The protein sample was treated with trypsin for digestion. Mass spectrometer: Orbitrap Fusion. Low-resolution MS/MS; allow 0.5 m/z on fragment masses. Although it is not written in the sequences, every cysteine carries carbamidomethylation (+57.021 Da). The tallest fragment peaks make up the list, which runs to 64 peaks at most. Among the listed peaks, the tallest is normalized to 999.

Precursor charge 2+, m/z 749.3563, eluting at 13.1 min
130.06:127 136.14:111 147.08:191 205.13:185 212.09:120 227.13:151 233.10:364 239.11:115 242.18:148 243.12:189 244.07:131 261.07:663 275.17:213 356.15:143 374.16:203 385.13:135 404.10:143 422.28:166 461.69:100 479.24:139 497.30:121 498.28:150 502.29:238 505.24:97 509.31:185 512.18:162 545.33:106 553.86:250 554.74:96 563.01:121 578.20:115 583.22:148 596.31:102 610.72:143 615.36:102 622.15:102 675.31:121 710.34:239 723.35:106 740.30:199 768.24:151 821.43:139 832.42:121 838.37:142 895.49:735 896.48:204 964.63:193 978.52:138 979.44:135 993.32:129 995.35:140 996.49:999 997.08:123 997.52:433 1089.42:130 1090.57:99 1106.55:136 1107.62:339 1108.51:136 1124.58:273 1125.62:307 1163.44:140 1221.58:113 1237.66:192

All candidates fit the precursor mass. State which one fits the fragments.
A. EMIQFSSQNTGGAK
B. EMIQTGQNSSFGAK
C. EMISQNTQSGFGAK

Answer B: EMIQTGQNSSFGAK.

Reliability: almost certain, 99%
Interpreted peaks:
130.06 y1-NH3
147.08 y1
233.10 a2
243.12 b2-H2O
261.07 b2
275.17 y3
356.15 b3-H2O
374.16 b3
422.28 y4
502.29 b4
509.31 y5
563.01 y11(2+)
596.31 y6
710.34 y7
740.30 parent-H2O(2+)
821.43 y8-NH3
838.37 y8
895.49 y9
896.48 y9+i
978.52 y10-H2O
996.49 y10
1106.55 y11-H2O
1124.58 y11
1237.66 y12